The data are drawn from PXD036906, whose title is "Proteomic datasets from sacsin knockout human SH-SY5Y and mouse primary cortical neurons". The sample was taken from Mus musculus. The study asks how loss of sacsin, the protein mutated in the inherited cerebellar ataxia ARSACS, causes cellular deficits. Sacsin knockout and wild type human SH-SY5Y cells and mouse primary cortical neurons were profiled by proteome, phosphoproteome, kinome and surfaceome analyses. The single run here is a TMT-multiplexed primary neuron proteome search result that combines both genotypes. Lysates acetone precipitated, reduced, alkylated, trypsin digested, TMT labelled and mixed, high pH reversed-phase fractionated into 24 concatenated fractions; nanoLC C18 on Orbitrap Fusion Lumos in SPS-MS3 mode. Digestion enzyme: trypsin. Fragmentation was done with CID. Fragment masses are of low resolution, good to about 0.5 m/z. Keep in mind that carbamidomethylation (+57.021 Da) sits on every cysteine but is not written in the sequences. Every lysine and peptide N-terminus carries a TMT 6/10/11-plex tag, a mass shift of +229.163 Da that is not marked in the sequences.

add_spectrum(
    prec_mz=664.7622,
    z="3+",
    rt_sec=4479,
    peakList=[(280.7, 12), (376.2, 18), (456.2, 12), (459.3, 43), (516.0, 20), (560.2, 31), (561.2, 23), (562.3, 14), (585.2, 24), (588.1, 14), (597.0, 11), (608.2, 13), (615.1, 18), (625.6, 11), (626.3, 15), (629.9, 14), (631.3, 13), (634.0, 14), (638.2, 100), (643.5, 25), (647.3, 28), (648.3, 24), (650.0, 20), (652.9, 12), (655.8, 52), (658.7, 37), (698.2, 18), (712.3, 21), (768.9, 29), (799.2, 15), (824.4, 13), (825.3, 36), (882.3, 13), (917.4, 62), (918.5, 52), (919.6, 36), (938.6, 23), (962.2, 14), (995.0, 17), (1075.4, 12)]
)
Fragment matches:
* 917.4 = y4
* 459.3 = y4++
* 658.7 = p-H2O+++
* 825.3 = y10++
* 768.9 = y9++
* 712.3 = y8++
* 516.0 = y5++
* 376.2 = y1
* 698.2 = b4
* 799.2 = b5
* 962.2 = b6
* 456.2 = b2
* 1075.4 = b7
* 597.0 = y6++
Best match: LLLETYLPSKK, probability 99%
Modified residues: only the fixed ones
Molecular formula: C86[13C]12H165N16[15N]3O23
Share of listed intensity explained: 36%
Bond coverage: 8 of 10
Observed mass: 1991.265 Da
Residues the ladder does not order: P8-K10